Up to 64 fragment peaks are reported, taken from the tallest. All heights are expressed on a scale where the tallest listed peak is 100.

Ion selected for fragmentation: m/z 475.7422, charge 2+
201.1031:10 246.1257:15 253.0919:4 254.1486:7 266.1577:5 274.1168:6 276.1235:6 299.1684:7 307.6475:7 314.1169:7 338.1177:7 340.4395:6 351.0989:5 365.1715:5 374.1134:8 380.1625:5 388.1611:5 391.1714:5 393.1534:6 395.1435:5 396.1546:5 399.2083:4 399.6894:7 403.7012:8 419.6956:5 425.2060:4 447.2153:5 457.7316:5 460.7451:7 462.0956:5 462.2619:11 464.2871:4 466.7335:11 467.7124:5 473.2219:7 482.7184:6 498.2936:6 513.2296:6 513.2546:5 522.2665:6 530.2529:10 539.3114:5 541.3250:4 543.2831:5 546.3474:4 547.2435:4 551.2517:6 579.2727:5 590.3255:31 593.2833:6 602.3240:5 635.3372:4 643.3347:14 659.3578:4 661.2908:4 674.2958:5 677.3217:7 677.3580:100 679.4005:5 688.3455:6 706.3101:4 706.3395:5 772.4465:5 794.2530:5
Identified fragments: 246.1257 (a2), 274.1168 (b2), 462.2619 (y4), 466.7335 (precursor-18^2), 590.3255 (y6), 659.3578 (y7-18), 677.3580 (y7), 772.4465 (y8-18)
Peptide candidates:
  C(cam)LSGATSVR, fairly confident, 90%
Modified residues: carbamidomethylation on C1
Chemical formula: C37H67N13O14S
Calculated monoisotopic mass: 949.4651 Da
Protein: Cyclase homology domain protein (CCNA_01481, A0A0H3C870)
Position in protein: 307-315
Precursor neutral mass: 949.470 Da
Residues whose order the peaks leave open: C1-L2, G4-A5, T6-R9

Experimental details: The biological material was derived from Caulobacter vibrioides NA1000. Conditions of this sample: strain: NA1000; material: whole cells. Cleavage enzyme: trypsin. The measurements were made on timsTOF Pro.